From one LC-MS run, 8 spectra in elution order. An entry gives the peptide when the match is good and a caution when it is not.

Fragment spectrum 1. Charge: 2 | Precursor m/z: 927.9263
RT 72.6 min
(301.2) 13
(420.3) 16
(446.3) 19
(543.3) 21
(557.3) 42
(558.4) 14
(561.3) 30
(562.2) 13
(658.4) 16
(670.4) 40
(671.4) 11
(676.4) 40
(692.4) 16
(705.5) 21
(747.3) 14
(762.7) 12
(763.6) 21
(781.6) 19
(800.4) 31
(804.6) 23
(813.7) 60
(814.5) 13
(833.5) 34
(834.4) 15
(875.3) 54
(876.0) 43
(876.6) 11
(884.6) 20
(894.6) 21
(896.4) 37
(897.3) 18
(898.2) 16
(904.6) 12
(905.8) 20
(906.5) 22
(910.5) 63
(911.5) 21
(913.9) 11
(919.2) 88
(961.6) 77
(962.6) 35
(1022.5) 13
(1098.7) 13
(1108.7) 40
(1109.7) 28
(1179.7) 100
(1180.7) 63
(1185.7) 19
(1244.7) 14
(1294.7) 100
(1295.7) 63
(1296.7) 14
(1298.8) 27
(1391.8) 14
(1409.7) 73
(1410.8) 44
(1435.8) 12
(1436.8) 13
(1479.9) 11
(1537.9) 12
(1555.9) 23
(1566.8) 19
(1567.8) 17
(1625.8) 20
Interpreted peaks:
y12: 1294.7
y11: 1179.7
precursor-H2O(2+): 919.2
y9: 961.6
y13: 1409.7
y12 iso1: 1295.7
y11 iso1: 1180.7
y15(2+): 813.7
y13 iso1: 1410.8
y5: 557.3
y10: 1108.7
y6: 670.4
b6: 676.4
y9 iso1: 962.6
y7: 833.5
b5: 561.3
y10 iso1: 1109.7
y13(2+): 705.5
b5-H2O: 543.3
y15: 1625.8
b11: 1185.7
b14: 1566.8
b4: 446.3
b14 iso1: 1567.8
b6-H2O: 658.4
y4: 420.3
y7 iso1: 834.4
y13-H2O: 1391.8
b7: 747.3
y5 iso1: 558.4
b5 iso1: 562.2
b10: 1022.5
y8: 904.6
b13: 1435.8
y6 iso1: 671.4
Shortlist: {"TKTDN[Deamidated]DAFGAYLHMGGR": "firm"}
Calculated monoisotopic mass: 1853.8366 Da
Matched intensity: 66%

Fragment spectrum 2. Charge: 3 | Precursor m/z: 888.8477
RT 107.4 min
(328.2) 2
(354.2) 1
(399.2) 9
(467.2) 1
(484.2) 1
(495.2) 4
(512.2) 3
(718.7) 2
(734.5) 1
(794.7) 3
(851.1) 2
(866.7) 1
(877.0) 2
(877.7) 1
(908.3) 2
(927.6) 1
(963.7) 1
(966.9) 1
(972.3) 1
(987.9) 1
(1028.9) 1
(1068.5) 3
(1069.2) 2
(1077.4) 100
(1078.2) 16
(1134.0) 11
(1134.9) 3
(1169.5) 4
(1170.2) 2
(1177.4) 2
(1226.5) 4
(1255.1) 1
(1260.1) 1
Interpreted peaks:
y20(2+): 1077.4
y21(2+): 1134.0
b4: 399.2
y23(2+): 1226.5
b5-NH3: 495.2
y22(2+): 1169.5
b5: 512.2
y15(2+): 794.7
b3: 328.2
Shortlist: {"[Carbamidomethyl]-VGNALPLQNIPVGTVVHNIELKPGK": "good"}
Calculated monoisotopic mass: 2663.5123 Da
Matched intensity: 73%

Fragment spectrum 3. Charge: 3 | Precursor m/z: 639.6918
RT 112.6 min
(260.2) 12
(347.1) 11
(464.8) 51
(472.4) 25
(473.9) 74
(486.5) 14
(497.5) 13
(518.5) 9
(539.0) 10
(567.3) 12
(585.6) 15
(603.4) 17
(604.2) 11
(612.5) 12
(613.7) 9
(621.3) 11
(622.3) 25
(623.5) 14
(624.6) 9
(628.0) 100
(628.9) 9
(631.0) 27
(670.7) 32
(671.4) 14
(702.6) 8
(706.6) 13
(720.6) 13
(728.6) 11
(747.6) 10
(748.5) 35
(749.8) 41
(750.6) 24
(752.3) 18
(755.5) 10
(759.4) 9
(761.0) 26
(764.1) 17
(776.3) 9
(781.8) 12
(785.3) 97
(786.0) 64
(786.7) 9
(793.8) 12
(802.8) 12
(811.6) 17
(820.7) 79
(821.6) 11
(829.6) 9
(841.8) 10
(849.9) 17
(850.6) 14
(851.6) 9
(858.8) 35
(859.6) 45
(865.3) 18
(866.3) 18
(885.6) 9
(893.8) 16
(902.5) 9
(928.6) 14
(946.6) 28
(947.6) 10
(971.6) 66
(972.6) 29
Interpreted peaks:
b15-H2O(2+): 820.7
y8(2+): 473.9
b9: 971.6
b8 or y15(2+): 858.8
y6: 748.5
b9 iso1: 972.6
y8: 946.6
b11(2+): 585.6
y14(2+): 802.8
y2: 260.2
y8 iso1: 947.6
b15(2+): 829.6
y12(2+): 702.6
Shortlist: {"ISLSIKDTLPTPFEN[Deamidated]IK": "good"}
Calculated monoisotopic mass: 1916.0506 Da
Matched intensity: 28%

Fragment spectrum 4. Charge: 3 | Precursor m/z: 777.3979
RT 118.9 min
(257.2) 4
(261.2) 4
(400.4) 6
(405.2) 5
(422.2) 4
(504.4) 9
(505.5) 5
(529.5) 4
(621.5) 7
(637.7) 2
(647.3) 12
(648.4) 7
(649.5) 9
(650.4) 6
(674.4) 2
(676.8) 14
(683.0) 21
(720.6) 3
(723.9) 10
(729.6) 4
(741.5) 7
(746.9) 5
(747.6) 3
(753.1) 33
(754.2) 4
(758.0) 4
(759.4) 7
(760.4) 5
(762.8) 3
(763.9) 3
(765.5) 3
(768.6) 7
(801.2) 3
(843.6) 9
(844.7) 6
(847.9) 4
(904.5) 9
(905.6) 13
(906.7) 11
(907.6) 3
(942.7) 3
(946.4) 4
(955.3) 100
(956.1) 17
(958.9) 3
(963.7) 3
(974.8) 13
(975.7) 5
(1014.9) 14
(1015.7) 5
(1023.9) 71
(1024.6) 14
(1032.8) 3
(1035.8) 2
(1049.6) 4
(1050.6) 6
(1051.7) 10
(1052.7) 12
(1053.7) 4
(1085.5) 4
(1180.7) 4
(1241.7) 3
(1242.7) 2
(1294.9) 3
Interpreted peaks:
y16(2+): 955.3
y17(2+): 1023.9
y17(3+): 683.0
y17-H2O(2+) or y17-NH3(2+): 1014.9
y17-H2O(3+): 676.8
y7: 843.6
b10(2+): 621.5
y7 iso1: 844.7
y3: 400.4
b3-NH3: 405.2
b3: 422.2
a2: 257.2
y6: 729.6
y4: 529.5
b10: 1241.7
y8: 942.7
b10 iso1: 1242.7
y11(2+): 674.4
Shortlist: {"[Carbamidomethyl]-NIHPTYSLEEFVNSLEKPR": "tentative", "NIH[Carbamidomethyl]PTYSLEEFVNSLEKPR": "speculative"}
The site of the modification is ambiguous.

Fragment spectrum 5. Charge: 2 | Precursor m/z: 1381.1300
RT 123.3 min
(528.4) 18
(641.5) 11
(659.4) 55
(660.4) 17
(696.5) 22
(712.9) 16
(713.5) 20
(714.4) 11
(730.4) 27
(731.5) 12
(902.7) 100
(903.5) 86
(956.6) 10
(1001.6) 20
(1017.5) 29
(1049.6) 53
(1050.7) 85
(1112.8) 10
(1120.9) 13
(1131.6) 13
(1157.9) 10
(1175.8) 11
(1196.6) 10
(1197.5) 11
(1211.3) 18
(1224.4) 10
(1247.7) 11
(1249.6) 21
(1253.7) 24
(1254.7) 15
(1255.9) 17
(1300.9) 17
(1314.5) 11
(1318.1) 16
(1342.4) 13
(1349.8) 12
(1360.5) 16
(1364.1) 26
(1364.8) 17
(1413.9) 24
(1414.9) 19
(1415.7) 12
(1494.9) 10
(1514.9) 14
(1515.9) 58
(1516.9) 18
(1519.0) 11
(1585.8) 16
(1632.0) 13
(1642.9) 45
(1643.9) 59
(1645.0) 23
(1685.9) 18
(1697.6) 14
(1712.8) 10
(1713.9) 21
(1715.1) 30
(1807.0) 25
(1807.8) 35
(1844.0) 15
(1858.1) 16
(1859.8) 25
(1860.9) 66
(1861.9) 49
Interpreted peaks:
y8: 902.7
b6: 659.4
y9: 1049.6
y15: 1642.9
b7: 730.4
b17: 1859.8
y11: 1253.7
b7-NH3: 713.5
b5: 528.4
b6 iso1: 660.4
y14: 1585.8
y11 iso1: 1254.7
y13: 1514.9
b7 iso1: 731.5
b7-NH3 iso1: 714.4
b12: 1247.7
y10: 1196.6
b9: 956.6
b16: 1712.8
Shortlist: {"[Carbamidomethyl]-ATIANMAPEYGATC[Carbamidomethyl]GFFPVDDESLK": "fair"}

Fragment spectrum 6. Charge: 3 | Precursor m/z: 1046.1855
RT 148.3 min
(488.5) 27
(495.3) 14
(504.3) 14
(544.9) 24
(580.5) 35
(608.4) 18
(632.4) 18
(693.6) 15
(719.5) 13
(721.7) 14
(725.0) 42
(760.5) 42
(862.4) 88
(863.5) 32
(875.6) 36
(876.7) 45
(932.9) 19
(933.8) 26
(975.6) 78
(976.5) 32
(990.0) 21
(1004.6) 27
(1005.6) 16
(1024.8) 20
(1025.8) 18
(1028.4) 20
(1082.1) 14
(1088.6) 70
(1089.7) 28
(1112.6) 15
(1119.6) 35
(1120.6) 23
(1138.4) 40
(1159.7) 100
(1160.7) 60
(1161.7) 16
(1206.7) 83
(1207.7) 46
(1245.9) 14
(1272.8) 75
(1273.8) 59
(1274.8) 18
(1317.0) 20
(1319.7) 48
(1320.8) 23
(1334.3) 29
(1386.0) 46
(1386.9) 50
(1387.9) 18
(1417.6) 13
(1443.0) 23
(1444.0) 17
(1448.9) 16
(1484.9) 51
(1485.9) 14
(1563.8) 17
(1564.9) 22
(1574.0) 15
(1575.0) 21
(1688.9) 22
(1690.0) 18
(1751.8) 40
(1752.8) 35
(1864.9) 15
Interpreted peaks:
b9: 1159.7
b6: 862.4
y10: 1206.7
b7: 975.6
b10: 1272.8
b8: 1088.6
b9 iso1: 1160.7
b10 iso1: 1273.8
y11: 1319.7
y10 iso1: 1207.7
y15(2+): 876.7
y12(2+): 725.0
y6: 760.5
y20(2+): 1138.4
y15: 1751.8
y7: 875.6
b9(2+): 580.5
y9: 1119.6
y15 iso1: 1752.8
b7 iso1: 976.5
b6 iso1: 863.5
b8 iso1: 1089.7
b7(2+): 488.5
y8: 1004.6
b8(2+): 544.9
y11 iso1: 1320.8
y9 iso1: 1120.6
b12: 1443.0
b14: 1688.9
y16(2+): 932.9
y5: 632.4
b14 iso1: 1690.0
y13: 1563.8
b12 iso1: 1444.0
y12: 1448.9
y8 iso1: 1005.6
b11(2+): 693.6
y16: 1864.9
b13: 1574.0
y19(3+) or b12(2+): 721.7
y4: 504.3
a5: 719.5
b24(2+): 1417.6
Shortlist: {"[Carbamidomethyl]-YRELQDIIAILGMDELSDEDKQTVER": "tentative", "YRELQD[Carbamidomethyl]IIAILGMDELSDEDKQTVER": "speculative", "YRE[Carbamidomethyl]LQDIIAILGMDELSDEDKQTVER": "speculative"}
The site of the modification is ambiguous.

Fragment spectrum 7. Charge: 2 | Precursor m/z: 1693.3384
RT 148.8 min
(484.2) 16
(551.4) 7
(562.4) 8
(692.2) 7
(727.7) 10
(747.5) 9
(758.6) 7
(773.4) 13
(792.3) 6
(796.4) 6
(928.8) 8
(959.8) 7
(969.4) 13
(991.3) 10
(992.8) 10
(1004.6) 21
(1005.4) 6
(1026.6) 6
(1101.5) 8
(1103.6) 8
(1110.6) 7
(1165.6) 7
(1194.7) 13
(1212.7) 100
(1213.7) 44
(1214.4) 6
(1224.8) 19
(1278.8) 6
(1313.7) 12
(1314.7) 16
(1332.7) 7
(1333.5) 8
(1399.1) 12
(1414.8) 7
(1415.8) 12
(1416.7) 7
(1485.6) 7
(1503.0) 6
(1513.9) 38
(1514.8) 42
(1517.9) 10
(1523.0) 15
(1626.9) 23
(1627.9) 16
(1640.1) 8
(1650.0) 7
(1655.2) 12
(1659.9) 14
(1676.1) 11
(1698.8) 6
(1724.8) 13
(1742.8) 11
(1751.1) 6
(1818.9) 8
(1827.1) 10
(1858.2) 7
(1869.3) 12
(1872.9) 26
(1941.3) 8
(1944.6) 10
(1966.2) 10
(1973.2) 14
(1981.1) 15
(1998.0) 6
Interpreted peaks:
y11: 1212.7
y11 iso1: 1213.7
y14 iso1: 1514.8
y14: 1513.9
b17: 1872.9
y15: 1626.9
b9: 1004.6
b12-H2O: 1314.7
y15 iso1: 1627.9
y11-H2O: 1194.7
y12: 1313.7
b16-NH3: 1742.8
b14: 1517.9
b10: 1103.6
y13: 1414.8
b12: 1332.7
y7: 758.6
Shortlist: {"FGSGWAWLVVNN[Deamidated]GQLEIVTTPNQDNPLTEGK": "fair", "FGSGWAWLVVN[Deamidated]NGQLEIVTTPNQDNPLTEGK": "speculative", "FGSGWAWLVVNNGQ[Deamidated]LEIVTTPNQDNPLTEGK": "speculative"}
The site of the modification is ambiguous.

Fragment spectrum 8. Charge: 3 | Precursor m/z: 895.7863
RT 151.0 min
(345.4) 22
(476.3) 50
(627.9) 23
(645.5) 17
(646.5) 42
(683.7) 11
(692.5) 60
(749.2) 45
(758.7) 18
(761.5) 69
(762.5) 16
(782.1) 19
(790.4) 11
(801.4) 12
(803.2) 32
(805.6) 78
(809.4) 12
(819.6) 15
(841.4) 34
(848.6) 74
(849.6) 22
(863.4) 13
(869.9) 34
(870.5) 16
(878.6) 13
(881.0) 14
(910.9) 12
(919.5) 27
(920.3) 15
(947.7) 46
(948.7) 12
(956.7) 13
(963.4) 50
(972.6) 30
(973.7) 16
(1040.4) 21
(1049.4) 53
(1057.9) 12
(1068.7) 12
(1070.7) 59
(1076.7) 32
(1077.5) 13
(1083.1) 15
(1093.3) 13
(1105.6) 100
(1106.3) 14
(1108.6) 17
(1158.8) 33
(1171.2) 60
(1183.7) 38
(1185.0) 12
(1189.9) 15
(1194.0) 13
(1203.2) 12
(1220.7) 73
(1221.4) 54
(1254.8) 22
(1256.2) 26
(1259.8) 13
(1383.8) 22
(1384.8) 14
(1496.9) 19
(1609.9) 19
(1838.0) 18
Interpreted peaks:
b20(2+): 1105.6
b14(2+): 805.6
y8: 848.6
b22(2+): 1220.7
y7: 761.5
b21(2+): 1171.2
b12(2+): 692.5
b9: 1070.7
b19(2+): 1049.4
y4: 476.3
b17(2+): 963.4
y9: 947.7
b13(2+): 749.2
y6: 646.5
b10: 1183.7
b15(2+): 869.9
b7: 841.4
y10: 1076.7
b16(2+): 919.5
b23(2+): 1256.2
b12: 1383.8
y8 iso1: 849.6
b11: 1254.8
y3: 345.4
b19-H2O(2+): 1040.4
b14: 1609.9
b13: 1496.9
b16: 1838.0
y7 iso1: 762.5
y11: 1189.9
b12 iso1: 1384.8
b8: 956.7
y22(2+): 1194.0
b16-H2O(2+): 910.9
y9 iso1: 948.7
b12-H2O(2+): 683.7
Shortlist: {"[Carbamidomethyl]-IENQEGIDNIAEILEVSDGLMVAR": "speculative", "IE[Carbamidomethyl]NQEGIDNIAEILEVSDGLMVAR": "speculative", "IENQE[Carbamidomethyl]GIDNIAEILEVSDGLMVAR": "speculative"}
The site of the modification is ambiguous.

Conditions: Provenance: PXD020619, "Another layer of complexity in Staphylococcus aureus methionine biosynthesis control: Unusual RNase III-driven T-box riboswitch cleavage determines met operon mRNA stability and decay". organism=Staphylococcus aureus subsp. aureus str. Newman. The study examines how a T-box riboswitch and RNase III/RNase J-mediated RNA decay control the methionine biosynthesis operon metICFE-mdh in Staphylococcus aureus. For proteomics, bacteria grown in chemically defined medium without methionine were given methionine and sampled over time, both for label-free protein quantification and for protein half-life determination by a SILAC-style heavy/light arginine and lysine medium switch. Conditions of this sample: strain: Newman; material: cells; medium: chemically defined medium without methionine; treatment: methionine addition after methionine deprivation; dose: 10 mM methionine; time: 240 min after methionine addition; method: Orbitrap Elite, label-free. The peptides come from proteins digested with trypsin. Frag. method: CID. Expect fragment mass errors of up to 0.5 m/z.